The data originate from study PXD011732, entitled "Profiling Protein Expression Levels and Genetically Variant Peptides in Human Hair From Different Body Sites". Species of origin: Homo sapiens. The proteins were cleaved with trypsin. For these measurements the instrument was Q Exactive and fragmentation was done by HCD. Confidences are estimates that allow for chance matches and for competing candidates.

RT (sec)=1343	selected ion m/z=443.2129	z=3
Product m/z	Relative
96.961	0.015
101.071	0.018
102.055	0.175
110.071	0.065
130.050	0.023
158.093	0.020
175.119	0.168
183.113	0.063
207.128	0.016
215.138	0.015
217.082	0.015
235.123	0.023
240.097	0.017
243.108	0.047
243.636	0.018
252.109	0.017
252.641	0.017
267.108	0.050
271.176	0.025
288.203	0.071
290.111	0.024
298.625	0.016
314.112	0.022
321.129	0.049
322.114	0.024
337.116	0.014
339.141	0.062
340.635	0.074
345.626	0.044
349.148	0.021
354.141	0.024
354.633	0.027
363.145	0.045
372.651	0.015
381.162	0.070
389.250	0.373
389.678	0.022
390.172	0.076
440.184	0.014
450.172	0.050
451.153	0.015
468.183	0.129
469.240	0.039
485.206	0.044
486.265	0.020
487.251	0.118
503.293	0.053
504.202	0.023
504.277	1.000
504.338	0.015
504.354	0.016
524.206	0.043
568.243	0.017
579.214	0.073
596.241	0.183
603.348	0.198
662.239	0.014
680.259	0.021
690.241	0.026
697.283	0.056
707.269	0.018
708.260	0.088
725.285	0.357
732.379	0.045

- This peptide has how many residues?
  11 amino acid residues.

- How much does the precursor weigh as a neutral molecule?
  A neutral mass of 1326.617 Da follows from (m/z − 1.00728) × 3.

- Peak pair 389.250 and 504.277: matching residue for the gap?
  Peak-to-peak difference 115.027; matches asparagine (N) with deamidation, residue mass 115.027.

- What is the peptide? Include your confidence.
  {"SNHEQEVN(deam)TLR": "99%"}

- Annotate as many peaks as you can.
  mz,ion
101.071,imm. Q
102.055,imm. E
110.071,imm. H
158.093,y1-NH3
175.119,y1
215.138,int TL
217.082,int N(deam)T
243.636,y4-H2O++
252.109,int NH
252.641,y4++
267.108,int HE
271.176,y2-NH3
288.203,y2
290.111,b5-NH3++
298.625,b5++
321.129,b3-H2O
322.114,b3-NH3
339.141,b3
354.141,b6-H2O++
354.633,b6-NH3++
363.145,b6++
389.250,y3
450.172,b4-H2O
451.153,b4-NH3
468.183,b4
486.265,y4-H2O
487.251,y4-NH3
504.277,y4
524.206,int HEQE
568.243,a5
579.214,b5-NH3
596.241,b5
603.348,y5
707.269,b6-H2O
708.260,b6-NH3
725.285,b6

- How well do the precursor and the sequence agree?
  The m/z should be 443.2127 in theory, so the error is +0.3 ppm.

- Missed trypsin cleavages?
  None.

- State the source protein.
  Keratin, type I cuticular Ha1 (KRT31, Q15323), residues 192 to 202.

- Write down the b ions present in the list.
  b3, b4, b5 and b6.